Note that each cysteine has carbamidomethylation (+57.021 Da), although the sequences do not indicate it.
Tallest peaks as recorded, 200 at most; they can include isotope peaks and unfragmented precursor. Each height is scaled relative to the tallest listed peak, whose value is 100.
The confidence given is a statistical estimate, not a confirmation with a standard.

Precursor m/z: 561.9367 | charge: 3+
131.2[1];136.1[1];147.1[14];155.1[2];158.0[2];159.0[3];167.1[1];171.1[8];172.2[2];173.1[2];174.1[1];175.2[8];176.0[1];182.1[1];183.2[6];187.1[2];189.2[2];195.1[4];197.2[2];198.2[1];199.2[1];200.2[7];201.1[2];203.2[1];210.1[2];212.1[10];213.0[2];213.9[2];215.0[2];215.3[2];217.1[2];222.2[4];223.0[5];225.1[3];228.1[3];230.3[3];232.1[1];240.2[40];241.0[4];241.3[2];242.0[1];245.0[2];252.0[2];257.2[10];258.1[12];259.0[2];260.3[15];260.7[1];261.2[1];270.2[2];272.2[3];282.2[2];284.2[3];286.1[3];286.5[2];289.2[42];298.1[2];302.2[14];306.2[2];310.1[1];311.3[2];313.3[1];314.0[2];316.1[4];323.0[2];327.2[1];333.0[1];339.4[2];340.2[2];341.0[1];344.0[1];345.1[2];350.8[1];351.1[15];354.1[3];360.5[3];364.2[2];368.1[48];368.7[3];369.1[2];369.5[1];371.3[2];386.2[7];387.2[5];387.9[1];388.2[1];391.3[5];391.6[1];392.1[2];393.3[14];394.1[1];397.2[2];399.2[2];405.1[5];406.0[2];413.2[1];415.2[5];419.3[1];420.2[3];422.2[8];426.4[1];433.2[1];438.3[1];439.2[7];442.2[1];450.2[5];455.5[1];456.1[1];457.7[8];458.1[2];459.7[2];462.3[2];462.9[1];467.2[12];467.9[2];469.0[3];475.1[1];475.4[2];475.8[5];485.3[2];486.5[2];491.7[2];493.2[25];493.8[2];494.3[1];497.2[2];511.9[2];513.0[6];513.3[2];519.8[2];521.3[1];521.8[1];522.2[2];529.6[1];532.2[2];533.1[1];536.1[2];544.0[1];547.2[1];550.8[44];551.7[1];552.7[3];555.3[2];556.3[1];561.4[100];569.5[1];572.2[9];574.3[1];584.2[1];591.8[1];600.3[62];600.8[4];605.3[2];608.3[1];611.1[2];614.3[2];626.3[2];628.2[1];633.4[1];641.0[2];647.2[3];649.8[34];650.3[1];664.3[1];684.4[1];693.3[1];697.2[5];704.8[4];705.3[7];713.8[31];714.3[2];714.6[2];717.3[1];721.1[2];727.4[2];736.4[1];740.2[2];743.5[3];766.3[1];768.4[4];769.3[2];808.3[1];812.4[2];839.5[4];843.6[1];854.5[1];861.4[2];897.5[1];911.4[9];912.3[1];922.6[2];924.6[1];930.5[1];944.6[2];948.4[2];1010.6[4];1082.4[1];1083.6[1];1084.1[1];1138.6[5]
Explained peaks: 175.2 [y1+]; 232.1 [y2+]; 289.2 [y3+]; 572.2 [y6+]; 393.3 [y8++]; 457.7 [y9++]; 493.2 [y10++]; 550.8 [y11++]; 600.3 [y12++]; 649.8 [y13++]; 713.8 [y14++]; 258.1 [b2+]; 386.2 [b3+]; 485.3 [b4+]; 584.2 [b5+]; 240.2 [b2-H2O+]; 467.2 [b4-H2O+]
Best match: EQQVVDAEGRPADGGR
Chance of being right: 99%
Also possible: none in contention
Molecular formula: C67H110N24O27; Intensity explained: 36%; Cleavages seen: 11 of 15; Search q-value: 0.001; From protein: Non-specific serine/threonine protein kinase (AB1Y20_000775, A0AB34K5W0); Location: 1669-1684; Precursor neutral mass: 1682.788 Da; Order not shown by the fragments: E1-Q2, G9-R10, P11-D13

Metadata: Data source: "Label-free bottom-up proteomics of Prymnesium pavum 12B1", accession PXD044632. The analysed material came from Prymnesium parvum. Recorded for this sample: strain: 12B1; material: lyophilized cell pellet; extract: tryptic peptides (urea/SDS lysate). Enzymatic digestion was performed using trypsin. Spectra were acquired by HCD fragmentation; the instrument was Orbitrap Fusion. Fragment tolerance: 0.5 m/z.